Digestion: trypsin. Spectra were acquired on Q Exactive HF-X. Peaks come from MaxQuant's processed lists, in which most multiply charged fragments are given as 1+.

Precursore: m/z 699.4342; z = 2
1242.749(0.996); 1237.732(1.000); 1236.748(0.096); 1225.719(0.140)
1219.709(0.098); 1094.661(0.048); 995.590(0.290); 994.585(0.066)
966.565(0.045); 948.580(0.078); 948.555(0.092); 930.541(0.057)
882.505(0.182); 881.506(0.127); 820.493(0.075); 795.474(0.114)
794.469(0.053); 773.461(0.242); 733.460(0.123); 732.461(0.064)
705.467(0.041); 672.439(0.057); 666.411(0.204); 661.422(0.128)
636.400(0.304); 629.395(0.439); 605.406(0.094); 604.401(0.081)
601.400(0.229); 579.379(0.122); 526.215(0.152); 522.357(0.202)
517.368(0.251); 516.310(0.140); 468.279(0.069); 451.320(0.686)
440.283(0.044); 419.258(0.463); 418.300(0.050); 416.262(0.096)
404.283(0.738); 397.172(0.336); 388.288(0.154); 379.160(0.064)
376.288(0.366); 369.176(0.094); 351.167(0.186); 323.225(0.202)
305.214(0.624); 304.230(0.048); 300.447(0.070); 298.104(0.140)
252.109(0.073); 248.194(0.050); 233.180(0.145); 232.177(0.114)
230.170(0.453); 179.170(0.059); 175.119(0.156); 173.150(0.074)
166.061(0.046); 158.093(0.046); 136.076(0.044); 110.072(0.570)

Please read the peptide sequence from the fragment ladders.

The uncharged mass of the precursor at m/z 699.4342 (2+) is 1396.854 Da.

y series from the C-terminal end, starting value H2O + H+ (19.018):
y1 451.320: +432.302 = K(+304.21)
y2 579.379: +128.059 = Q
y3 666.411: +87.032 = S
y ion 794.469: +128.058 = tentatively Q, or A + G, order unknown
y ion 881.506: +87.037 = S
y ion 994.585: +113.079 = L/I
Difference between MH+ and the last y ion: 403.28 = V with the terminal +304.21

From a start of one proton (1.007), the b ions read from the N-terminal end:
b1 404.283: +403.276 = V with the terminal +304.21
b2 517.368: +113.085 = L/I
b3 604.401: +87.033 = S
b4 661.422: +57.021 = G
b5 732.461: +71.039 = A
Gap from the last b ion to MH+ - H2O: 647.39 = a gap that this step does not resolve

So the match is [+304.2071]-VLSGASQK[+304.2071], and its mass works out to 1396.854 Da. The ladders do not distinguish L from I.

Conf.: 99%
Fragment assignments: 305.214 (tag ion), 376.288 (a1), 404.283 (b1), 451.320 (y1), 517.368 (b2), 579.379 (y2), 604.401 (b3), 661.422 (b4), 666.411 (y3), 732.461 (b5), 794.469 (y5), 881.506 (y6), 994.585 (y7)